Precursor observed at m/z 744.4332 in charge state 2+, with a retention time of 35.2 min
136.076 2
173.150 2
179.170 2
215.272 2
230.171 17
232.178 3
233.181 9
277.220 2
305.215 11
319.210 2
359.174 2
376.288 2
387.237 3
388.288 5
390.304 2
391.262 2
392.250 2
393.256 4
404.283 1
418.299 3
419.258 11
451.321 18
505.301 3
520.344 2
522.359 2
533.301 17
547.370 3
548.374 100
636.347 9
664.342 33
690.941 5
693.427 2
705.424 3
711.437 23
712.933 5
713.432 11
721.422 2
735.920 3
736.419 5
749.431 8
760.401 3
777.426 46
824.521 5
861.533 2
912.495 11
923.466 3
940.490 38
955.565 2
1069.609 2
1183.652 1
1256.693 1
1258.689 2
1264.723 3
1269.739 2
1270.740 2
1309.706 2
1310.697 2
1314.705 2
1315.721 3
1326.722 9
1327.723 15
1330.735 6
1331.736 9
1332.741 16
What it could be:
* (+304.21)-NNMLYPK(+304.21)	0.99
Modifications: a TMTpro tag on the N-terminus and a TMTpro tag on K7; Chemical formula: C55[13C]14H112N12[15N]4O17S; Calculated monoisotopic mass: 1486.8463 Da; Explained intensity: 68%; Protein match: DNA-directed RNA polymerase II subunit RPB9 (POLR2I, P36954); Protein positions: 21-27; Protein's organism: Homo sapiens; Neutral mass: 1486.852 Da; Termini: one end was not made by the enzyme; Residues the ladder does not order: none
Matched peaks: 451.321 (y1); 548.374 (y2); 711.437 (y3); 824.521 (y4); 955.565 (y5); 1069.609 (y6); 419.258 (b1); 533.301 (b2); 664.342 (b3); 777.426 (b4); 940.490 (b5); 693.427 (y3-H2O); 760.401 (b4-NH3); 923.466 (b5-NH3); 391.262 (a1); 505.301 (a2); 636.347 (a3); 749.431 (a4); 912.495 (a5); 735.920 (parent-NH3(2+)); 359.174 (int(NML)); 136.076 (immonium Y); 305.215 (cleaved tag); 736.419 (parent-NH3(2+) iso1)

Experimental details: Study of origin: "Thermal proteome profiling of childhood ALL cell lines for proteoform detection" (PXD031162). The origin of the sample is Homo sapiens. Recorded for this sample: material: cells; health: childhood B cell precursor acute lymphoblastic leukemia; extract: soluble protein after heat treatment; fraction: 57. The sample was digested using trypsin. The fragmentation method was HCD, and the measurements were made on Q Exactive HF.